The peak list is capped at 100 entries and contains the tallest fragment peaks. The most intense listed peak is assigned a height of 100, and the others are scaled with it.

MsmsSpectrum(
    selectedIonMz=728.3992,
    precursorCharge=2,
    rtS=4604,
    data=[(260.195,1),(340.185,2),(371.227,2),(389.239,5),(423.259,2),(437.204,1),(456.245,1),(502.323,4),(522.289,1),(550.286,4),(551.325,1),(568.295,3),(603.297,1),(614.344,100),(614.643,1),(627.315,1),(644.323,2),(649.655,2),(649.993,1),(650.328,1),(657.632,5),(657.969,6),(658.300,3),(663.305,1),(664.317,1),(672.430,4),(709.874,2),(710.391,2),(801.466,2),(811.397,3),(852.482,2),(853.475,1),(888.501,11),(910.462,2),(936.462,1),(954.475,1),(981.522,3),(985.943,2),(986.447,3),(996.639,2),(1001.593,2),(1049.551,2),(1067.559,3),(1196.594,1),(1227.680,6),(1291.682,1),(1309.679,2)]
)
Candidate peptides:
- EVPEISEGLIEIK	99%
PTMs: none; Backbone bonds with an ion: 9 of 12; Residues the ladder does not order: E1-V2, P3-E4, G8-L9
Annotated peaks:
y2: 260.20
int(PEI): 340.19
y3-H2O: 371.23
y3: 389.24
b4-H2O: 437.20
y4: 502.32
b5-H2O: 550.29
b5: 568.30
y11²⁺: 614.34
y6: 672.43
y7: 801.47
y8: 888.50
b9-H2O: 936.46
b9: 954.48
y9: 1001.59
b10-H2O: 1049.55
b10: 1067.56
b11: 1196.59
y11: 1227.68
b12-H2O: 1291.68
b12: 1309.68

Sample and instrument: Proteolytic enzyme: trypsin. Fragmentation: CID; instrument: LTQ Orbitrap Velos.